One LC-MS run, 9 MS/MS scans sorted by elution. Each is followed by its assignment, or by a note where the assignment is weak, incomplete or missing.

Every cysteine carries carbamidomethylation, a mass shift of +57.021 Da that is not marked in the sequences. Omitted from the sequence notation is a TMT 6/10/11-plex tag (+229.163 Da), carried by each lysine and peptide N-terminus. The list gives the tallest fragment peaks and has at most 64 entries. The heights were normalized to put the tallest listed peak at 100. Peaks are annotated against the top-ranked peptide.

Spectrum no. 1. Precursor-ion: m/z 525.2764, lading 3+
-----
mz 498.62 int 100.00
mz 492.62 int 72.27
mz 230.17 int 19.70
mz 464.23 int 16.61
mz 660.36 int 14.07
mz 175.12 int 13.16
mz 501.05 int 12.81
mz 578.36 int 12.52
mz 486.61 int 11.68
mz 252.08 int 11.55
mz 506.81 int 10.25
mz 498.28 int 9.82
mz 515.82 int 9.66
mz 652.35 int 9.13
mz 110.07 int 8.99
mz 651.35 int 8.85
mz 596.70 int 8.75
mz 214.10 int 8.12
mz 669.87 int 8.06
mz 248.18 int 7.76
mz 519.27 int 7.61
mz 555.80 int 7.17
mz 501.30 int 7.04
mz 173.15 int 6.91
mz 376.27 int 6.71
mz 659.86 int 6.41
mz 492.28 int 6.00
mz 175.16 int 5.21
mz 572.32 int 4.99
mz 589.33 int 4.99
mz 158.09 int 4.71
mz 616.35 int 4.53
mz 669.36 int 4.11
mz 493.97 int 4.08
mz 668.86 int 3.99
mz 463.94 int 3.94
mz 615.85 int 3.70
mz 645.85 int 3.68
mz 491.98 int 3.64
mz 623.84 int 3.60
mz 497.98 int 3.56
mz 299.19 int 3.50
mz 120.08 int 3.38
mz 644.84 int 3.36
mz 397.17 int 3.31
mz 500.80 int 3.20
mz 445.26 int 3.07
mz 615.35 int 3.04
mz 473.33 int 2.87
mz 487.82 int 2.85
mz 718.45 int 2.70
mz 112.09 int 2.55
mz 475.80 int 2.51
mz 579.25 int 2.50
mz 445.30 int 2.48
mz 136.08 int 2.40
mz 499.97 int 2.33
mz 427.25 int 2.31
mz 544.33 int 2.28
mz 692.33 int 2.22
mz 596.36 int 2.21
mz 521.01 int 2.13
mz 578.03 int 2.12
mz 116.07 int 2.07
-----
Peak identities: imm R-NH3 = 112.09 | y1-NH3 = 158.09 | y1 = 175.12 | cleaved tag = 230.17 | b1 = 397.17 | b2-H3PO4 = 427.25 | y4 = 464.23 | p-H3PO4+++ = 492.62 | b4++ = 498.28 | b5-H3PO4++ = 506.81 | p-H2O+++ = 519.27 | b5++ = 555.80 | y5 = 579.25 | y8++ = 589.33 | b7-H3PO4++ = 615.85 | b7-H3PO4++ iso1 = 616.35 | y6 = 692.33
Best match: S[Phospho]QKLDMSAR (very high)
Modified residues: phosphorylation on S1
Precursor error: -1.7 ppm
Cleavages seen: 5 of 8

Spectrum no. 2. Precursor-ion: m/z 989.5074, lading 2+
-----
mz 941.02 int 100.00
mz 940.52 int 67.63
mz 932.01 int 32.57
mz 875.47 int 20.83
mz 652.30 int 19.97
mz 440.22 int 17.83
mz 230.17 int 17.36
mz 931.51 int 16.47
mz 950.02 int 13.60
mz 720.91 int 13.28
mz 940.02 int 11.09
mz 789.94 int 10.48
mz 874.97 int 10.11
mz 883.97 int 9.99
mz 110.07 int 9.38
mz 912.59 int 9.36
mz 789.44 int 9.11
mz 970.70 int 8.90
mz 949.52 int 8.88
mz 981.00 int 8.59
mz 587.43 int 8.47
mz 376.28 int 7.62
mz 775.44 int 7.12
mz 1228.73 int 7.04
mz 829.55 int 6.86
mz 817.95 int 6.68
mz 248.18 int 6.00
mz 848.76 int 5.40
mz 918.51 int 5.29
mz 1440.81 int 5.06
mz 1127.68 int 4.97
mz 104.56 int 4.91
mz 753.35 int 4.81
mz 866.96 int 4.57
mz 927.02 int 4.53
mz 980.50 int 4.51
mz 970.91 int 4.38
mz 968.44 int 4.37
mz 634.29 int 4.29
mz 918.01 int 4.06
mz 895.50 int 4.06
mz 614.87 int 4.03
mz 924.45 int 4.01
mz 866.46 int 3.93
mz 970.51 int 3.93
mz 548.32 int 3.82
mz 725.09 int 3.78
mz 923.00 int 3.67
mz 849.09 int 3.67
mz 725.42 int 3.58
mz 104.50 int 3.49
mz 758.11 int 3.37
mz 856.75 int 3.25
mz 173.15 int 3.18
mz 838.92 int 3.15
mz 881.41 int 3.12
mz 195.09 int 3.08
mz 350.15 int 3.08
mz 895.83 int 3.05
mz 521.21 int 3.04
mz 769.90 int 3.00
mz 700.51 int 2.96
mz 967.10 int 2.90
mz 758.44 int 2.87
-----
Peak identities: imm H = 110.07 | cleaved tag = 230.17 | int PDH = 350.15 | y4 = 440.22 | int PDHGN = 521.21 | b1 = 587.43 | b7-H3PO4++ = 614.87 | y6-H2O = 634.29 | y6 = 652.30 | b2 = 700.51 | b9-H3PO4++ = 720.91 | y7 = 753.35 | b9++ = 769.90 | b10-H3PO4++ = 789.44 | b10-H3PO4++ iso1 = 789.94 | b11-H3PO4++ = 817.95 | b3 = 829.55 | b12-H3PO4++ = 874.97 | b12-H3PO4++ iso1 = 875.47 | b4-H3PO4 = 912.59 | p-H3PO4++ = 940.52 | p-H3PO4++ iso1 = 941.02 | y9 = 968.44 | p-H2O++ = 980.50 | p-NH3++ = 981.00 | b6-H3PO4 = 1127.68 | b7-H3PO4 = 1228.73 | b9-H3PO4 = 1440.81
Best match: KLET[Phospho]TNTPDHGNL (very high)
Modified residues: phosphorylation on T4
Precursor error: +1.4 ppm
Cleavages seen: 7 of 12

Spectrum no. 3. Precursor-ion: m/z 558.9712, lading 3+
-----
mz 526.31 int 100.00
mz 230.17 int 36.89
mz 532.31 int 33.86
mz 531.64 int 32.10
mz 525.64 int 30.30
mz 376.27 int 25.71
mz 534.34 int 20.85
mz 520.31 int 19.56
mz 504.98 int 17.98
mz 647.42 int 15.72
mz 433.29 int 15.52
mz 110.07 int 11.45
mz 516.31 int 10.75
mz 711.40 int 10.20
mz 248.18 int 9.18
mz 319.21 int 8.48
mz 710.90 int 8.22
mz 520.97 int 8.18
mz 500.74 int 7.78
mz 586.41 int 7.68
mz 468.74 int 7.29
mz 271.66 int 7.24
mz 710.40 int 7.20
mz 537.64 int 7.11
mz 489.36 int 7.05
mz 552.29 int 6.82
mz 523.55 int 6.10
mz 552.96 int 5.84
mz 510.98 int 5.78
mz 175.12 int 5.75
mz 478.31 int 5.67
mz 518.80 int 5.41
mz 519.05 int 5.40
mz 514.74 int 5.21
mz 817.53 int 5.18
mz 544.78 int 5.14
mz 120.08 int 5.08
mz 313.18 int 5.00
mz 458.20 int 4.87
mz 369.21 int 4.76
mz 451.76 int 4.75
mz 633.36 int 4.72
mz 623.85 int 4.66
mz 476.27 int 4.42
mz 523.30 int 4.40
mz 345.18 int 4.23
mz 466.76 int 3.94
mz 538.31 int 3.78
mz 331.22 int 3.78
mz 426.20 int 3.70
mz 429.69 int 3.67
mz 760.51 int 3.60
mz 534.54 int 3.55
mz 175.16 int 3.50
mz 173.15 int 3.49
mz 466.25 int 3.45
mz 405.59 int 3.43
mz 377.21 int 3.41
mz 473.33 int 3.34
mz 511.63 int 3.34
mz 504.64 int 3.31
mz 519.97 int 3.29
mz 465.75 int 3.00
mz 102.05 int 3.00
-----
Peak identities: cleaved tag = 230.17 | b3-H3PO4++ = 271.66 | b4-H3PO4++ = 345.18 | y1 = 376.27 | b5++ = 429.69 | y2 = 433.29 | b6++ = 458.20 | b7-H3PO4++ = 465.75 | b7++ = 514.74 | p-H3PO4+++ = 526.31 | y3 = 534.34 | p-CH4SO+++ = 537.64 | p-H2O+++ = 552.96 | y4 = 647.42 | y5 = 760.51 | y6 = 817.53
Best match: RSS[Phospho]M[Oxidation]AGILTGK (low); or RS[Phospho]SM[Oxidation]AGILTGK (low)
Localization is not certain.

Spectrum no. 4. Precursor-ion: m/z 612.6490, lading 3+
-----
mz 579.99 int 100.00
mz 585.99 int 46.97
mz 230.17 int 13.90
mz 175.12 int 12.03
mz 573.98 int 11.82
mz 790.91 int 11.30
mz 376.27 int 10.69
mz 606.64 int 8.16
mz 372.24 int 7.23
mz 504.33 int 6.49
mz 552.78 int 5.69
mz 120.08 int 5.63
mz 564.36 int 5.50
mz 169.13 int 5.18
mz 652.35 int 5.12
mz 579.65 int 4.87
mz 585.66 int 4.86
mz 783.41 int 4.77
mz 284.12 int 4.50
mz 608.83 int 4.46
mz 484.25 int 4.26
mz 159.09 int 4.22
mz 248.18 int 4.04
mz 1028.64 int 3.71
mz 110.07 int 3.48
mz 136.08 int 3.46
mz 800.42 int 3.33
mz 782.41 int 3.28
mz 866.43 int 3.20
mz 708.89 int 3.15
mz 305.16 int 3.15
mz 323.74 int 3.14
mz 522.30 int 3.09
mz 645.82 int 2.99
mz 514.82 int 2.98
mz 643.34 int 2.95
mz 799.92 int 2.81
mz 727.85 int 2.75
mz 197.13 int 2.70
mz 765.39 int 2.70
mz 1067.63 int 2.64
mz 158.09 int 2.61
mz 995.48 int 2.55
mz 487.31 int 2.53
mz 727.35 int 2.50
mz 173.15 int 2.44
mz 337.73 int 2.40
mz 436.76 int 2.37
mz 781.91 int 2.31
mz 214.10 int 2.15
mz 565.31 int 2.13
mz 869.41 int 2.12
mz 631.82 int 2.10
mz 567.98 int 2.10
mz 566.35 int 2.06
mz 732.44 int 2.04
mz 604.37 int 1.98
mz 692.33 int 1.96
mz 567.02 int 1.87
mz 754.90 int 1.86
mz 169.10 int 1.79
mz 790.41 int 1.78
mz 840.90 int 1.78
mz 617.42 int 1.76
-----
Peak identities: imm F = 120.08 | y1-NH3 = 158.09 | y1 = 175.12 | cleaved tag = 230.17 | y2-NH3 = 305.16 | b2++ = 337.73 | b3-H3PO4++ = 372.24 | b4-H3PO4++ = 436.76 | y4 = 522.30 | p-H3PO4+++ = 579.99 | p-H2O+++ = 606.64 | b8-H3PO4++ = 608.83 | b9-H3PO4++ = 652.35 | b9-H2O++ = 692.33 | b10-H3PO4++ = 708.89 | y7 = 765.39 | y8 = 866.43 | y9 = 995.48
Best match: SKS[Phospho]ETGGESIFR (high); or S[Phospho]KSETGGESIFR (very low)
Localization is not certain.
Modified residues: phosphorylation on S3
Precursor error: +1.1 ppm
Cleavages seen: 6 of 11

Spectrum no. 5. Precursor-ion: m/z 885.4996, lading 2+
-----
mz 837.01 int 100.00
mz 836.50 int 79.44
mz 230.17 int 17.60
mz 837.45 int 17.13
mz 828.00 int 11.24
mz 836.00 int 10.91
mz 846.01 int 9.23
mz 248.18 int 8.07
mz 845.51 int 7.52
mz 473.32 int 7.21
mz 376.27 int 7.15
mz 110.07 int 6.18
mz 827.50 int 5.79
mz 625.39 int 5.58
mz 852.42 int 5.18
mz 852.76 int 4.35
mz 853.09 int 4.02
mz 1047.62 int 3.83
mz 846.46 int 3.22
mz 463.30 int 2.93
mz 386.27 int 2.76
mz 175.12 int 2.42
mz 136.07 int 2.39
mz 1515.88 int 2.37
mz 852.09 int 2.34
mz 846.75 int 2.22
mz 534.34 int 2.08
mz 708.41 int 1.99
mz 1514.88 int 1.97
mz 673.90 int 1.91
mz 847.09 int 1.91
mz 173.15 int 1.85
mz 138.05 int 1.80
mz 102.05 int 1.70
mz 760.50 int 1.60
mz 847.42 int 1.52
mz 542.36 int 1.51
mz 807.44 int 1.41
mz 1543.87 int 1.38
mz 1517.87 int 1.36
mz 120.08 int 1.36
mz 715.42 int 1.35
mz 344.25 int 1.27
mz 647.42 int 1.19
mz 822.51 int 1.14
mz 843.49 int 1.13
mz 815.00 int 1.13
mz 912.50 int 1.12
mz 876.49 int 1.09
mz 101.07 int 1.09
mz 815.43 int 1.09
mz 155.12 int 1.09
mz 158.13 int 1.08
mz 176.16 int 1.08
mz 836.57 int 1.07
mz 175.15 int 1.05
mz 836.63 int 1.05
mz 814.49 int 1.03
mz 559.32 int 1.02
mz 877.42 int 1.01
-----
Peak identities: imm E = 102.05 | cleaved tag = 230.17 | y1 = 376.27 | b1 = 386.27 | y2 = 463.30 | y3 = 534.34 | b3 = 542.36 | b4-H3PO4 = 625.39 | y4 = 647.42 | y5 = 760.50 | p-H3PO4++ = 836.50 | p-H3PO4++ iso1 = 837.01 | p-H2O++ = 876.49 | b7-H3PO4 = 912.50 | y8 = 1047.62
Best match: RGVT[Phospho]SAELLASK (high); or RGVTS[Phospho]AELLASK (very low)
Localization is not certain.
Modified residues: phosphorylation on T4
Precursor error: -0.4 ppm
Cleavages seen: 8 of 11

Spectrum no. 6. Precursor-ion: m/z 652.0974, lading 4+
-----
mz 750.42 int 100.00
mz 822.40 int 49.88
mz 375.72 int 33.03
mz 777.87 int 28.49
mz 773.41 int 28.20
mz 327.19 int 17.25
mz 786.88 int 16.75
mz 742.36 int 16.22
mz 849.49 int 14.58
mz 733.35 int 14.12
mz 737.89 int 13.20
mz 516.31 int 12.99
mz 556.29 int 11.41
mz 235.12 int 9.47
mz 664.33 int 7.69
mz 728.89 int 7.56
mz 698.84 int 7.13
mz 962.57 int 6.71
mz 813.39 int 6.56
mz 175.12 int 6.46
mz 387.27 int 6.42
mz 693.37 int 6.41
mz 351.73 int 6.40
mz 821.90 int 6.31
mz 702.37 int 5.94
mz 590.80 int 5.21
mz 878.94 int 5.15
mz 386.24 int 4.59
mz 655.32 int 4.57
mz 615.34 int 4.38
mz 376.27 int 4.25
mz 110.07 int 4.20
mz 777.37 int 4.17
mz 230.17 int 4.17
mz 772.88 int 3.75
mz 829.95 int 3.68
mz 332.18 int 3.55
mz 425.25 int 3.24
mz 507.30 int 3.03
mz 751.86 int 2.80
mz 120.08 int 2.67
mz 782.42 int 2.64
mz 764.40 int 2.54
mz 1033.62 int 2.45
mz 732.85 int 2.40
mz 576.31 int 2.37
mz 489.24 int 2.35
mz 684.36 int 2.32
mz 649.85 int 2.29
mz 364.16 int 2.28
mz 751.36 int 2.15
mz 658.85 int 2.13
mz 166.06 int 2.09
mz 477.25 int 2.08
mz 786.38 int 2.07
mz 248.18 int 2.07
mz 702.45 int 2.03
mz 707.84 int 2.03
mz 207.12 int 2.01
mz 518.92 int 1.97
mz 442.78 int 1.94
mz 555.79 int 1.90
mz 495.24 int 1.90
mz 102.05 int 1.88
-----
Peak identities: imm E = 102.05 | imm H = 110.07 | y1 = 175.12 | int PH-CO = 207.12 | cleaved tag = 230.17 | int PH = 235.12 | y5++ = 327.19 | b2++ = 351.73 | int PHE = 364.16 | y6++ = 375.72 | b3-H3PO4++ = 386.24 | y3 = 387.27 | y7++ = 425.25 | b4-H3PO4++ = 442.78 | int PHEL = 477.25 | b5-H3PO4++ = 507.30 | y4 = 516.31 | b5++ = 556.29 | int PHELV = 576.31 | b6-H2O++ = 590.80 | b7-H3PO4++ = 615.34 | b7-H2O++ = 655.32 | b8-H3PO4++ = 658.85 | b7++ = 664.33 | b8-H2O++ = 698.84 | b9-H3PO4++ = 702.37 | b2 = 702.45 | b8++ = 707.84 | b10-H3PO4++ = 737.89 | b9-H2O++ = 742.36 | y6 = 750.42 | b9++ = 751.36 | b9++ iso1 = 751.86 | b11-H3PO4++ = 773.41 | b10-H2O++ = 777.87 | b10++ = 786.88 | b11-H2O++ = 813.39 | b11++ = 822.40 | b12-H3PO4++ = 829.95 | y7 = 849.49 | b12++ = 878.94 | y8 = 962.57 | y9 = 1033.62
Best match: KDS[Phospho]LESESSAAIVPHELVR (very high)
Modified residues: phosphorylation on S3
Precursor error: +1.5 ppm
Cleavages seen: 13 of 18

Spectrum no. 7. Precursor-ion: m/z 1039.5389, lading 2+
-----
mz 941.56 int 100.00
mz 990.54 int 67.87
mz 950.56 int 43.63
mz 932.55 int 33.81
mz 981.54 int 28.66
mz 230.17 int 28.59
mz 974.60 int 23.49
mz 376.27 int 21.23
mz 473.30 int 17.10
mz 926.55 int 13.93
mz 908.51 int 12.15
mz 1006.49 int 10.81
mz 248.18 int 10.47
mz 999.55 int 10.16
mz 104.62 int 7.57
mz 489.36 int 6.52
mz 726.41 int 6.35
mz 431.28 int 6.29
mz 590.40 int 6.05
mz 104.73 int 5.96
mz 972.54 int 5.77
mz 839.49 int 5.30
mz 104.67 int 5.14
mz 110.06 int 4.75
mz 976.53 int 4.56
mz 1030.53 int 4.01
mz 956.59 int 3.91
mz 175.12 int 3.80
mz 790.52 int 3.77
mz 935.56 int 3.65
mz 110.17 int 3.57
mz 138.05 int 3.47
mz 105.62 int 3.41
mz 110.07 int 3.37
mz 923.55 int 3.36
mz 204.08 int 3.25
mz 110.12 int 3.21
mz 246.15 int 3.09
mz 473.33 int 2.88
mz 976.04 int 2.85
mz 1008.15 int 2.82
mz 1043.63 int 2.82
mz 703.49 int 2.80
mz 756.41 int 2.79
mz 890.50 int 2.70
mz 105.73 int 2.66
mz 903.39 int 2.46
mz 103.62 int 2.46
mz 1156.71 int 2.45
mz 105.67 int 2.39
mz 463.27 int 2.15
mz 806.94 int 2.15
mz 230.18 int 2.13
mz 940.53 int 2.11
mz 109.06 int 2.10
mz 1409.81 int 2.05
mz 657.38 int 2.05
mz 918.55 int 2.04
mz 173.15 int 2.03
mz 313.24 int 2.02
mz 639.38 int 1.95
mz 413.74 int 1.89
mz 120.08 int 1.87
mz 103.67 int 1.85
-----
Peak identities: cleaved tag = 230.17 | y1 = 376.27 | b2 = 473.30 | y2 = 489.36 | y3 = 590.40 | b4-H2O = 639.38 | b4 = 657.38 | y4 = 703.49 | b5-H3PO4 = 726.41 | y5 = 790.52 | b6-H3PO4 = 839.49 | y7-H2O = 956.59 | y7 = 974.60 | p-H3PO4++ = 990.54 | b7-H3PO4 = 1006.49 | p-H2O++ = 1030.53 | y8-H3PO4 = 1043.63 | y9-H3PO4 = 1156.71
Best match: SRPSS[Phospho]LS[Phospho]PSSLTLK (high); or SRPS[Phospho]SLS[Phospho]PSSLTLK (very low)
Localization is not certain.
Modified residues: phosphorylation on S5 and phosphorylation on S7
Precursor error: +0.2 ppm
Cleavages seen: 8 of 13

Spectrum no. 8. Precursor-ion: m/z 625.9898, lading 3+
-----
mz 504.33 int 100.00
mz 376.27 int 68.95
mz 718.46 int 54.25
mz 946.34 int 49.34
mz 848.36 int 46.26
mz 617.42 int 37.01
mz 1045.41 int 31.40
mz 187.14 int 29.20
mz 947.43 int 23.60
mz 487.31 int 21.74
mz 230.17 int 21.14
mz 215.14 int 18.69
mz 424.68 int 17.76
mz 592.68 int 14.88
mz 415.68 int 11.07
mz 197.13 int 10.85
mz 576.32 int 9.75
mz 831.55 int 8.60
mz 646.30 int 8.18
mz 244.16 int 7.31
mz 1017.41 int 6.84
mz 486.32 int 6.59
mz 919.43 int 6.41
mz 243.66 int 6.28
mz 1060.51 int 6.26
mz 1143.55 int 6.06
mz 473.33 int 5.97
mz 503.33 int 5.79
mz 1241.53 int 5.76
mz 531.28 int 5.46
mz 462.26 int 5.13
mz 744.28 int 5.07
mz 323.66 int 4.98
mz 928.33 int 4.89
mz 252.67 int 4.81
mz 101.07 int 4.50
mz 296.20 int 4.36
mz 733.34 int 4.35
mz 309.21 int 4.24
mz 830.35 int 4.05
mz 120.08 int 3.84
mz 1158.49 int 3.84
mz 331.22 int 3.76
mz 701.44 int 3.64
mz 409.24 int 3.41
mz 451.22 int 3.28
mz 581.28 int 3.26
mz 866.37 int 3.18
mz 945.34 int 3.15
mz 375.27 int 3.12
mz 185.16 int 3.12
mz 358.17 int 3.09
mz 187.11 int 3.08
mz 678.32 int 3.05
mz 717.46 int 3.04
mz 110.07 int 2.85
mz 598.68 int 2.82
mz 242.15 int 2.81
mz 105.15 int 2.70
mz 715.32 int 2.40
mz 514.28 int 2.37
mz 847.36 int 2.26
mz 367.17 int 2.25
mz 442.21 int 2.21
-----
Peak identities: imm Q = 101.07 | int IT-CO = 187.14 | int IT-H2O = 197.13 | int IT = 215.14 | cleaved tag = 230.17 | int LQ = 242.15 | y2-NH3++ = 244.16 | y2++ = 252.67 | y3++ = 309.21 | b1 = 331.22 | y1 = 376.27 | b2 = 462.26 | y2-H2O = 486.32 | y2-NH3 = 487.31 | y2 = 504.33 | b3-H3PO4 = 531.28 | y3 = 617.42 | b4-H3PO4 = 646.30 | y4-NH3 = 701.44 | y4 = 718.46 | b5-H3PO4 = 733.34 | b4 = 744.28 | y5 = 831.55 | b6-H3PO4 = 848.36 | b6-H2O = 928.33 | b6 = 946.34 | b7-H3PO4 = 947.43 | a7 = 1017.41 | b7 = 1045.41 | b8-H3PO4 = 1060.51 | b8 = 1158.49 | b9-H2O = 1241.53
Best match: TMS[Phospho]DSDVITLQK (very high)
Modified residues: phosphorylation on S3
Precursor error: +0.5 ppm
Cleavages seen: 9 of 11

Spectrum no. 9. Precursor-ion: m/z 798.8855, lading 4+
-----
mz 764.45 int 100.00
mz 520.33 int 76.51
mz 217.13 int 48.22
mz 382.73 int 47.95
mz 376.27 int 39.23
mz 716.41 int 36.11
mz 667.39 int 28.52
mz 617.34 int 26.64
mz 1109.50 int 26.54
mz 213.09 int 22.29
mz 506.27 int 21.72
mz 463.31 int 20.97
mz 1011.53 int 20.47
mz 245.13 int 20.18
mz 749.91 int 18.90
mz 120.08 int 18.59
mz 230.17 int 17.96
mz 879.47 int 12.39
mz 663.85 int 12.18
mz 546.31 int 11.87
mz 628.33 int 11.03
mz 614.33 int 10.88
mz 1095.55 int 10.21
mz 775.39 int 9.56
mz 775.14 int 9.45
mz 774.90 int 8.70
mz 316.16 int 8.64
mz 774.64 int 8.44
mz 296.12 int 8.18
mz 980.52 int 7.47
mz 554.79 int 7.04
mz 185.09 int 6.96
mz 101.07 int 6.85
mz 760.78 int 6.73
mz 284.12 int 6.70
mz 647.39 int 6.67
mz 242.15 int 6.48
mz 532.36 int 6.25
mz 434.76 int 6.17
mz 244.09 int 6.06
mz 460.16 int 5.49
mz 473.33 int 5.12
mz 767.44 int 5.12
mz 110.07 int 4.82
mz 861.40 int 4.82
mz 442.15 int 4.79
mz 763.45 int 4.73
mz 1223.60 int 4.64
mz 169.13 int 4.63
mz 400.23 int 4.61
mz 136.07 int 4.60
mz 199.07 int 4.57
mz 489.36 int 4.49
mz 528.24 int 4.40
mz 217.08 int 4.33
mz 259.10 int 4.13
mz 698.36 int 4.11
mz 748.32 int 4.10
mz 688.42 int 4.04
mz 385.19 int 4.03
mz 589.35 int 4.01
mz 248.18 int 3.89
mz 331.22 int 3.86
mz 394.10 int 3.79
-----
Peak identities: imm Q = 101.07 | imm F = 120.08 | int PD-CO = 185.09 | int DT-H2O = 199.07 | int PD = 213.09 | int DT = 217.08 | int PF-CO = 217.13 | cleaved tag = 230.17 | int LQ = 242.15 | int QD = 244.09 | int PF = 245.13 | int SGN = 259.10 | int PFA = 316.16 | b1 = 331.22 | y1 = 376.27 | y5++ = 382.73 | int T[Phospho]PD = 394.10 | int QDTD = 460.16 | y2 = 463.31 | y3 = 520.33 | int PDPFA = 528.24 | b3 = 546.31 | a4 = 589.35 | b4 = 617.34 | y4 = 667.39 | a5 = 688.42 | b5 = 716.41 | y5 = 764.45 | y6 = 879.47 | y7 = 980.52 | b8-H3PO4 = 1011.53 | y8 = 1095.55 | b8 = 1109.50 | y9 = 1223.60
Best match: TTNAVT[Phospho]PDPFASSSGNLQDTDPFGSK (very high)
Modified residues: phosphorylation on T6
Precursor error: +2.0 ppm
Cleavages seen: 14 of 25

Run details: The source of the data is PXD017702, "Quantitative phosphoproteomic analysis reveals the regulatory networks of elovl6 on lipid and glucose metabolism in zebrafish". Taxonomy: Danio rerio. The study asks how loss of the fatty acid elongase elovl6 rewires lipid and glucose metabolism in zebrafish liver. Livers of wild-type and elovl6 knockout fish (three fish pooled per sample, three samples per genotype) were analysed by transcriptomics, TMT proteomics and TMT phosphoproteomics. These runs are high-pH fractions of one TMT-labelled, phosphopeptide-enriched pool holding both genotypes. Liver lysis in 8 M urea, trypsin digestion, TMT labelling and pooling, high-pH reverse-phase fractionation into 6 fractions, IMAC phosphopeptide enrichment; nanoLC (EASY-nLC 1000) Q Exactive Plus DDA, HCD. Sample conditions: material: liver; extract: IMAC phosphopeptide enrichment; tmt mix: wild type and elovl6 knockout livers. Digestion of the proteins employed trypsin. The spectra come from Q Exactive Plus, and fragmentation was by HCD.